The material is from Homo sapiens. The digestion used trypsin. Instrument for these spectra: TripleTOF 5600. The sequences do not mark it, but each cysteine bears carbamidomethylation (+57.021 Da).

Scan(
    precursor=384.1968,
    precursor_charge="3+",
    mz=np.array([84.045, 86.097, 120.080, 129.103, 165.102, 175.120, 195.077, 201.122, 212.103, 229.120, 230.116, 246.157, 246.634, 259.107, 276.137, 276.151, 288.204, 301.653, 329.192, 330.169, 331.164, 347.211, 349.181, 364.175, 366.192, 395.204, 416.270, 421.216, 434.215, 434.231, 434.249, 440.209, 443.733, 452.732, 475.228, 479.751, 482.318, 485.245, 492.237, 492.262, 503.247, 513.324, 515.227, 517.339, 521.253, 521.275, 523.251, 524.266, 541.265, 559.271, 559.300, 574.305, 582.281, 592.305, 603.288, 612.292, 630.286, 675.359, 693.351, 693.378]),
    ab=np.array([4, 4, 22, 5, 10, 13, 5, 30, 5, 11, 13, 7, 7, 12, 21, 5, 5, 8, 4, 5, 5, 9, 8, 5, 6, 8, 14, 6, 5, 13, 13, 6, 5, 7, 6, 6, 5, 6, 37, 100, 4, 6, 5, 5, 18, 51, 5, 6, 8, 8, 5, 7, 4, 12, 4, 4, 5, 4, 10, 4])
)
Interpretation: DLTQTASSTAR (99%)
Molecular formula: C45H79N15O20
Monoisotopic mass: 1149.5626 Da
Precursor mass error: +5.2 ppm
Bonds covered: 8 of 10
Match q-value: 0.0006
Taxon: Homo sapiens
Observed mass: 1149.569 Da
Order taken from the database: D1-L2, S8-T9
What each peak is: Q-NH3 immonium 84.045; L/I immonium 86.097; y3-H2O^2 165.102; y1 175.120; a2 201.122; b2 229.120; y2 246.157; y3-H2O 329.192; b3 330.169; internal TQT 331.164; y4 434.231; b4-H2O 440.209; y9-H2O^2 452.732; y5 521.275; b5-H2O 541.265; b5 559.271; y6-H2O 574.305; y6 592.305; b6-H2O 612.292; y7 693.351